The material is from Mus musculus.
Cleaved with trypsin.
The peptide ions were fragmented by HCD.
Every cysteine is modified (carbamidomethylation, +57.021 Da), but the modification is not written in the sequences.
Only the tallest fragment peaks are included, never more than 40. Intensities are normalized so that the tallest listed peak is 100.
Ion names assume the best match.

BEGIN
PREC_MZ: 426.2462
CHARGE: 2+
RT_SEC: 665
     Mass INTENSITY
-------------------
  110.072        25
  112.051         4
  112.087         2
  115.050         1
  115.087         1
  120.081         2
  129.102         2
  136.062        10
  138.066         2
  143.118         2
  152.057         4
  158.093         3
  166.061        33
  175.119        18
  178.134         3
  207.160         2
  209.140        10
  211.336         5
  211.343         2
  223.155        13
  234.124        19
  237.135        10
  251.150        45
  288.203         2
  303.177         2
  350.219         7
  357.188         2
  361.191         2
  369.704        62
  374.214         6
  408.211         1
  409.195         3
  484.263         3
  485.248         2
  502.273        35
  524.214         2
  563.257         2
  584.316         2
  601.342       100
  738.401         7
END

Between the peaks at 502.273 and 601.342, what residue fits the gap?
A difference of 99.069 is observed; it matches valine (V), residue mass 99.068.

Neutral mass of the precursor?
The calculation (m/z − 1.00728) × 2 returns 850.478 Da.

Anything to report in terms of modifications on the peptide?
No.

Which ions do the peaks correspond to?
y1 +R = 175.119 | y2 +Q = 303.177 | y3 +A = 374.214 | y4 +Q = 502.273 | y5 +V = 601.342 | y6 +H = 738.401 | y6^2+ = 369.704 | b2 +IH = 251.150 | b3 +V = 350.219 | y1-NH3 = 158.093 | y3-NH3 = 357.188 | y4-H2O = 484.263 | y4-NH3 = 485.248 | y5-NH3 = 584.316 | y6-NH3^2+ = 361.191 | a2 = 223.155 | HV-CO internal = 209.140 | HV internal = 237.135 | immonium H = 110.072 | immonium R-NH3 = 112.087

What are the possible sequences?
IHVQAQR
P(correct): 99%

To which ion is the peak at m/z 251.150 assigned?
m/z 251.150: b2, the first 2 residues (IH), charge 1+.

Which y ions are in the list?
y1, y2, y3, y4, y5 and y6.

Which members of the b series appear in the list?
b2 and b3.